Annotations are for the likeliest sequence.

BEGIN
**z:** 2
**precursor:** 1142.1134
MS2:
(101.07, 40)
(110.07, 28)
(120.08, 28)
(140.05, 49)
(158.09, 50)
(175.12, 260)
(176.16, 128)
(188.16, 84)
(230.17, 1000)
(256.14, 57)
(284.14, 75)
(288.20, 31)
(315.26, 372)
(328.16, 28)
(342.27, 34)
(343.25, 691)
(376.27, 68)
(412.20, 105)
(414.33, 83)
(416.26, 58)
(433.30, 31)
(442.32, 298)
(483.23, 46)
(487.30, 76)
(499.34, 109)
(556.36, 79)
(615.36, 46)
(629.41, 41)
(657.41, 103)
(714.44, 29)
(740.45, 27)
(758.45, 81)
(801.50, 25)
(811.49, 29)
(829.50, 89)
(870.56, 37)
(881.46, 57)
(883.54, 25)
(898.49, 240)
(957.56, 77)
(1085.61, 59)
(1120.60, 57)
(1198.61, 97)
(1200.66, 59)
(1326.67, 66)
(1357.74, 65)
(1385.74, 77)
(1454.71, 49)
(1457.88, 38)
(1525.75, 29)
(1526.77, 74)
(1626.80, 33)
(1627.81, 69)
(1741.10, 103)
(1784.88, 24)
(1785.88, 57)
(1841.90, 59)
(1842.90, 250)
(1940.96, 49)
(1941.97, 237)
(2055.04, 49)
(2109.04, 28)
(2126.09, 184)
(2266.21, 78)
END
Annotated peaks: y1 +R = 175.12; y2 +L = 288.20; y3 +Q = 416.26; y4 +A = 487.30; y5 +Q = 615.36; y7 +PW = 898.49; y10 +GGW = 1198.61; y11 +Q = 1326.67; y12 +Q = 1454.71; y13 +A = 1525.75; y14 +T = 1626.80; y16 +GT = 1784.88; y17 +G = 1841.90; y18 +V = 1940.96; b1 +[+229.1629]-I = 343.25; b2 +V = 442.32; b3 +G = 499.34; b4 +G = 556.36; b5 +T = 657.41; b6 +T = 758.45; b7 +A = 829.50; b8 +Q = 957.56; b9 +Q = 1085.61; b12 +GGW = 1385.74; y1-NH3 = 158.09; y7-NH3 = 881.46; b6-H2O = 740.45; b7-H2O = 811.49; a1 = 315.26; a2 = 414.33; a5 = 629.41; a7 = 801.50; a12 = 1357.74; int WP-CO = 256.14; int WP = 284.14; int AQQ = 328.16; int PWQ = 412.20; int PWQA = 483.23; imm. Q = 101.07; intact tag = 230.17
Candidates, best first:
  [+229.1629]-IVGGTTAQQGGWPWQAQLR, 99%
Chemical formula: C100[13C]4H160N29[15N]O28
Cleavages seen: 15 of 18
Protein's organism: Nematostella vectensis
Neutral mass: 2282.212 Da

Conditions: Organism(s): Nematostella vectensis. Recorded for this sample: material: decellularized mesoglea (extracellular matrix). Proteins were proteolysed with trypsin. Instrument of acquisition: Q Exactive.